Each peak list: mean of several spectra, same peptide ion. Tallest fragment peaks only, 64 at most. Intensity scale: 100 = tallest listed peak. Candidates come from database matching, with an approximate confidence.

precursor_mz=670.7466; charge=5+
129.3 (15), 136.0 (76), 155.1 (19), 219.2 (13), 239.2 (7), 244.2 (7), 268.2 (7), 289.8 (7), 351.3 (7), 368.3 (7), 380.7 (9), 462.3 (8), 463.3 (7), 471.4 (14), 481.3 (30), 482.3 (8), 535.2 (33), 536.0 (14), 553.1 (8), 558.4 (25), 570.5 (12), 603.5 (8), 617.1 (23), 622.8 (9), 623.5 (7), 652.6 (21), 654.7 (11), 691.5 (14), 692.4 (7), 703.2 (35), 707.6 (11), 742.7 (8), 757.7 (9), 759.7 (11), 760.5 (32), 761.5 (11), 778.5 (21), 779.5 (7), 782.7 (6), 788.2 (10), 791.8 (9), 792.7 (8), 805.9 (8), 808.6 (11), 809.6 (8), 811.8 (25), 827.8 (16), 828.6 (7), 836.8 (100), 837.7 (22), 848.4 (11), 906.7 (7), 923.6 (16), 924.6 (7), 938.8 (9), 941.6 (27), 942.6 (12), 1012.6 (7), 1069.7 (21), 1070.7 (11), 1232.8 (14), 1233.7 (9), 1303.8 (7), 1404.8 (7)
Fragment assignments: y2 +PK 244.2 | y4 +AR 471.4 | y5 +V 570.5 | y6 +H 707.6 | y7 +T 808.6 | y9 +GF 1012.6 | y10 +G 1069.7 | y10++ 535.2 | y11 +Y 1232.8 | y11++ 617.1 | y12 +A 1303.8 | y12++ 652.6 | y13 +T 1404.8 | y13++ 703.2 | y14++ +L 759.7 | y15++ +G 788.2 | y16++ +P 836.8 | y16+++ 558.4 | y18++ +GM[Oxidation] 938.8 | b2 +HT 239.2 | b3 +E 368.3 | b4 +L 481.3 | b5++ +P 289.8 | b6 +L 691.5 | b7 +S 778.5 | b8 +Y 941.6 | b9++ +Y 553.1 | b10++ +T 603.5 | b7-H2O 760.5 | b8-H2O 923.6 | immonium Y 136.0 | b4 M+1 482.3 | b6 M+1 692.4 | b7-H2O M+1 761.5 | b7 M+1 779.5 | b8-H2O M+1 924.6 | b8 M+1 942.6 | y10 M+1 1070.7 | y11 M+1 1233.7
Interpretation: HTELPLSYYTGVLGM[Oxidation]PGLTAYGGFTHVARPK 99%
PTMs: oxidation on M15 | Molecular formula: C154H233N39O43S | Matched intensity: 72% | Bond coverage: 23 of 30

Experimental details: Sample source (organism): Zea mays. Fragment ions were generated by HCD. The fragment scans are low resolution (about ±0.5 m/z).